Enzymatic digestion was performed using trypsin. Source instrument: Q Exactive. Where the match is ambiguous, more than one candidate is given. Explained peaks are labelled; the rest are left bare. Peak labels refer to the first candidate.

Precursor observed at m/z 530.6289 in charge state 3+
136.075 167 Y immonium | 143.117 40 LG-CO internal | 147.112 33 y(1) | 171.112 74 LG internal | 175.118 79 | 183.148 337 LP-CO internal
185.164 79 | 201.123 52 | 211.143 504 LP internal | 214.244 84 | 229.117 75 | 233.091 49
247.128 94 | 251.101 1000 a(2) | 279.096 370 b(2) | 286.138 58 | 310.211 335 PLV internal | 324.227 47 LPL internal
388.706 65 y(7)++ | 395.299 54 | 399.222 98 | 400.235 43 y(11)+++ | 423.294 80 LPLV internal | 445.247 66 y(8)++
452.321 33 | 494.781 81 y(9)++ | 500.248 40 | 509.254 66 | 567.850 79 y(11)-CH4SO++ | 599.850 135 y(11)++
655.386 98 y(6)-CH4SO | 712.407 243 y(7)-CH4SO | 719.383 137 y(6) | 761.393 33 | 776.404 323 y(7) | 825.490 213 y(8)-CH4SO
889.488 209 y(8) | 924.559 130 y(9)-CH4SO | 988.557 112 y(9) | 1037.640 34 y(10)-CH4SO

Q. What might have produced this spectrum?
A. DYLPLVLGPTAM[Oxidation]RK 99%